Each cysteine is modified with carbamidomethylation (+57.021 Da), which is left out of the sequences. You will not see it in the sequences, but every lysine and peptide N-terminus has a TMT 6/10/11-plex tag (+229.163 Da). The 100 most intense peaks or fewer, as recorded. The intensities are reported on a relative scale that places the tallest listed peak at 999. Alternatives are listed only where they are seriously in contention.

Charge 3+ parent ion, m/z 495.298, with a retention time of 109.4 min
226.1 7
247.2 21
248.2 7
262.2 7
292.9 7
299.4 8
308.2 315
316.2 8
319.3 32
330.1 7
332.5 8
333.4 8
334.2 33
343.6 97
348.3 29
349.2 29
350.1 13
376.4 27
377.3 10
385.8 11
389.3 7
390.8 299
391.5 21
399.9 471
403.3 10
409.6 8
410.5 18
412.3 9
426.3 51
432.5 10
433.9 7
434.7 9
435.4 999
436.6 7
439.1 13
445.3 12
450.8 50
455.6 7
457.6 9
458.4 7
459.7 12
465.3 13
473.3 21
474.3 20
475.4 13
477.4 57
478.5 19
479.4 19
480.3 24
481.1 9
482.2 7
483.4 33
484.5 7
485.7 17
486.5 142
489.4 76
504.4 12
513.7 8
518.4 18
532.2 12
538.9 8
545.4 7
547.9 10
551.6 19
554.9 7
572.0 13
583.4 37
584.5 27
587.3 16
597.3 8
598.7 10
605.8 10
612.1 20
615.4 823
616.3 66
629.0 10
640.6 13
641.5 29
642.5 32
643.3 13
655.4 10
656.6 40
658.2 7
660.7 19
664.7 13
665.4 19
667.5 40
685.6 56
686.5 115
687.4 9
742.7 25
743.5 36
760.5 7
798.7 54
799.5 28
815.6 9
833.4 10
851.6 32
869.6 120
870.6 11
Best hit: GILATLAPQAGSR
Confidence: 0.99
Runners-up: nothing close
PTMs: only the fixed ones; Chemical formula: C62[13C]4H115N18[15N]O19; Calculated monoisotopic mass: 1482.8721 Da; Share of listed intensity explained: 76%; Cleavages seen: 7 of 12; Protein's organism: Homo sapiens
Matched peaks: y6++ 308.2; y3 319.3; y7++ or b5++ 343.6; b6-H2O++ 390.8; b6++ 399.9; b7++ 435.4; y9++ 450.8; y10-H2O++ 477.4; y10++ 486.5; b10++ 583.4; b11++ 612.1; y6 615.4; y6 M+1 616.3; b5-H2O 667.5; b5 685.6; y7 686.5; y7 M+1 687.4; b6 798.7; b7-H2O 851.6; b7 869.6; b7 M+1 870.6

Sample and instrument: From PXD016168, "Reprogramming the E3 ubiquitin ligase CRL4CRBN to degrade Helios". In terms of species, the sample is from Homo sapiens. Proteolysis was carried out with trypsin. Spectra from Orbitrap Fusion Lumos, fragmentation method CID. Fragments were measured at unit resolution, so match them within 0.5 m/z.